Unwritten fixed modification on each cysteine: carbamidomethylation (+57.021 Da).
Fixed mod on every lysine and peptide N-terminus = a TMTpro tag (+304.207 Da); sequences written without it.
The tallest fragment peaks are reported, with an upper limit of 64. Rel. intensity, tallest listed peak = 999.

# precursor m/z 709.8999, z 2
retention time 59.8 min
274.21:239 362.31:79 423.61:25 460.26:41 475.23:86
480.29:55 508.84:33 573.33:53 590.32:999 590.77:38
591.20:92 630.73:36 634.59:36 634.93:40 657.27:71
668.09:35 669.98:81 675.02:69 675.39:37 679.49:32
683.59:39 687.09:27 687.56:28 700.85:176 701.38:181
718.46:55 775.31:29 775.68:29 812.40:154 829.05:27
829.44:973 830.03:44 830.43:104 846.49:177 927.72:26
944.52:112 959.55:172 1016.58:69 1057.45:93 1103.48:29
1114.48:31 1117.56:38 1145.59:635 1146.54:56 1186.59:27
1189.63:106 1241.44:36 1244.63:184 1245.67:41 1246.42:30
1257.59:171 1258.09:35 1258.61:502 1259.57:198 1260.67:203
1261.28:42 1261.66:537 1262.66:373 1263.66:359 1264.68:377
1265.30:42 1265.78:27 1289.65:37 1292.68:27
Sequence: GLDQGALGEVR - very strong
Chemical formula: C54[13C]7H104N16[15N]2O20 | Theoretical neutral mass: 1417.7850 Da | Mass error: +0.2 ppm | Bonds covered: 10 of 10 | Source protein: Uncharacterized protein (KY5_3167c, A0A291Q9M7)
Fragment matches:
y(2) 274.21
y(4) 460.26
y(5) 573.33
y(8) 829.44
y(9) 944.52
y(10) 1057.45
b(1) 362.31
b(2) 475.23
b(3) 590.32
b(4) 718.46
b(5) 775.31
b(6) 846.49
b(7) 959.55
b(8) 1016.58
b(9) 1145.59
b(10) 1244.63
y(8)-NH3 812.40
a(9) 1117.56
y(7) or b(4)-NH3 701.38
parent-H2O²⁺ 700.85
b(9)+i 1146.54
b(10)+i 1245.67

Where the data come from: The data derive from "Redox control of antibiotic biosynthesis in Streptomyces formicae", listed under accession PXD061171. The specimen is from Streptomyces formicae. Digestion of the proteins employed trypsin. Spectra from Orbitrap Eclipse, fragmentation method CID. Fragment m/z values are accurate only to about 0.5.